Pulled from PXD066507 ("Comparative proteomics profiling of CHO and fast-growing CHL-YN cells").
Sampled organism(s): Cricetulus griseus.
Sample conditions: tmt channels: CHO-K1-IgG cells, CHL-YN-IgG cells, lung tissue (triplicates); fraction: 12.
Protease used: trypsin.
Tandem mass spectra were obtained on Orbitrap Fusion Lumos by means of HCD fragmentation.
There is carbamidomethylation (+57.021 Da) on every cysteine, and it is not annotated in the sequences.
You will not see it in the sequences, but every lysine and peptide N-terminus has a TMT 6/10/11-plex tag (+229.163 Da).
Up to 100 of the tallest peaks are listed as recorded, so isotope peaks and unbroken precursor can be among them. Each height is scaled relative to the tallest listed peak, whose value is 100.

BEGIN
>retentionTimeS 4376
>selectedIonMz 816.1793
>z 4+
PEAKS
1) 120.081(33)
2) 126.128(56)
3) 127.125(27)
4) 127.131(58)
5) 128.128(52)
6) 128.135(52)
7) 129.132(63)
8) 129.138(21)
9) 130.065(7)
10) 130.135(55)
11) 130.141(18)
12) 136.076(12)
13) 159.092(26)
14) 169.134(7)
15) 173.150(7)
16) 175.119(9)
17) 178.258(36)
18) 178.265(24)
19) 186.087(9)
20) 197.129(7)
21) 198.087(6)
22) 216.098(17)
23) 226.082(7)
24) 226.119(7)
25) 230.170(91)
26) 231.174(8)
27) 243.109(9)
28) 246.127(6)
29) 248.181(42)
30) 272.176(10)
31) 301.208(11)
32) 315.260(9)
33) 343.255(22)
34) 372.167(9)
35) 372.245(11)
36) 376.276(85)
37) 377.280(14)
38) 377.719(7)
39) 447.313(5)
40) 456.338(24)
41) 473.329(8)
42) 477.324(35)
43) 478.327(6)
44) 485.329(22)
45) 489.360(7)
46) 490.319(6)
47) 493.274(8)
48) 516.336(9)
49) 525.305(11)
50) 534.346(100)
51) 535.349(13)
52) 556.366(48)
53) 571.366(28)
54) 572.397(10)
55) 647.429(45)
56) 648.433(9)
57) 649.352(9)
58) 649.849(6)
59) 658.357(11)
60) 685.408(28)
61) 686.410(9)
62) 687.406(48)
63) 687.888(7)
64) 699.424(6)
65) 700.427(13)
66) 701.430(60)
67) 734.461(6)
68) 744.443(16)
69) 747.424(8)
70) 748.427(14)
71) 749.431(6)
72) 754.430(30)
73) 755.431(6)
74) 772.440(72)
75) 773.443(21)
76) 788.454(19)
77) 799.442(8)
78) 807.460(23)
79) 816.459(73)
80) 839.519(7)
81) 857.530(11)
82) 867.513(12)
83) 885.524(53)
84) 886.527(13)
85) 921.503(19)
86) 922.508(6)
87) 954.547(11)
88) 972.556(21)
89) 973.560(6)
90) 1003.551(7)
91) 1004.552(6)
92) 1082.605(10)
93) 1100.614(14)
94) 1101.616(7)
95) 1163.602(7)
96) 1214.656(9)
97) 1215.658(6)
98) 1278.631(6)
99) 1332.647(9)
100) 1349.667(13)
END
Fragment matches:
y1+	376.28
y2+	477.32
y3+	534.35
y4+	647.43
y5+	807.46
y6+	921.50
y8+	1163.60
y9+	1278.63
y10+	1349.67
b1+	343.26
b2+	456.34
b3+	571.37
b4+	685.41
b5+	772.44
b6+	885.52
b7+	972.56
b8+	1100.61
b9+	1214.66
y3-H2O+	516.34
y10-NH3+	1332.65
b5-H2O+	754.43
b6-H2O+	867.51
b7-H2O+	954.55
b8-H2O+	1082.61
a1+	315.26
a5+	744.44
a6+	857.53
int(GQ)	186.09
int(SQ-H2O)	198.09
int(SQ)	216.10
int(QN)	243.11
int(GQW)	372.17
Imm-W	159.09
whole tag	230.17
tag reporter	126.13
tag reporter	127.13
tag reporter	127.13
tag reporter	128.13
tag reporter	128.14
tag reporter	129.13
tag reporter	129.14
tag reporter	130.14
tag reporter	130.14
whole tag 13C	231.17
y1+ 13C	377.28
y2+ 13C	478.33
y3+ 13C	535.35
y4+ 13C	648.43
b4+ 13C	686.41
b5-H2O+ 13C	755.43
b5+ 13C	773.44
b6+ 13C	886.53
y6+ 13C	922.51
b7+ 13C	973.56
b8+ 13C	1101.62
b9+ 13C	1215.66
Best hit: IIDNSISQNTLGQWIADNQNCLGTK
Estimated confidence: 0.99
Calculated monoisotopic mass: 3260.6865 Da; Explained intensity: 67%; Bond coverage: 18 of 24; Species: Cricetulus griseus; Neutral mass: 3260.688 Da; Stretches of unproven order: T10-I15, N18-Q19